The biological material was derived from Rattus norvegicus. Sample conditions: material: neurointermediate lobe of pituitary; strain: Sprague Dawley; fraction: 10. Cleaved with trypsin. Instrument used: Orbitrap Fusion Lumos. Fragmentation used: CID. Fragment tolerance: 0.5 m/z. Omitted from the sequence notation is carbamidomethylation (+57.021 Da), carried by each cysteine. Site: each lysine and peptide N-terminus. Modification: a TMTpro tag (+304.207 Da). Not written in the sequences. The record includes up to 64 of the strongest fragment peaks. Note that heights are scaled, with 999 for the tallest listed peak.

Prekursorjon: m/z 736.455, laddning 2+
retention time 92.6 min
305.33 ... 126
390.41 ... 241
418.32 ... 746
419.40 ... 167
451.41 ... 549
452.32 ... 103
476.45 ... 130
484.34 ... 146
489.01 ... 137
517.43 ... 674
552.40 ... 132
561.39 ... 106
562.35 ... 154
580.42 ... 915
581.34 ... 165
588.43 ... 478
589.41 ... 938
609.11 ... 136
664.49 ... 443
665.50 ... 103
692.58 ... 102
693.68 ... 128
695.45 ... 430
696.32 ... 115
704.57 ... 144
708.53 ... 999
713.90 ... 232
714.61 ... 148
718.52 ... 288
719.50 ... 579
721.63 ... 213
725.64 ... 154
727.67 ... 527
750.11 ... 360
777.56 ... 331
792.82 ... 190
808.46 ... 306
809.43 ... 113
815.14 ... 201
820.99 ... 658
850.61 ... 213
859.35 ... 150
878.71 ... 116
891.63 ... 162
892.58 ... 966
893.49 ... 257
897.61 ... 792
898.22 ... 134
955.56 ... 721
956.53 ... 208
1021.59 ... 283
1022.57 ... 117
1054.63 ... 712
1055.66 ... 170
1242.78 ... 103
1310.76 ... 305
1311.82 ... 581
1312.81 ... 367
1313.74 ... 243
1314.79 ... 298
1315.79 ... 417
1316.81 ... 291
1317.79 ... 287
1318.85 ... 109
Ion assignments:
a1 390.41
b1 418.32
b1 isotope 419.40
y1 451.41
y1 isotope 452.32
b2 517.43
y2-18 562.35
y2 580.42
y2 isotope 581.34
b3 664.49
b3 isotope 665.50
y3 695.45
y3 isotope 696.32
p-18^2 727.67
b4 777.56
y4 808.46
y4 isotope 809.43
b5 892.58
b5 isotope 893.49
y5 955.56
y5 isotope 956.53
b6 1021.59
b6 isotope 1022.57
y6 1054.63
y6 isotope 1055.66
Putative peptide: LVFIDEK
P(correct): 0.99
Theoretical neutral mass: 1470.8943 Da | Bonds covered: 6 of 6 | Measured neutral mass: 1470.895 Da | Stretches of unproven order: none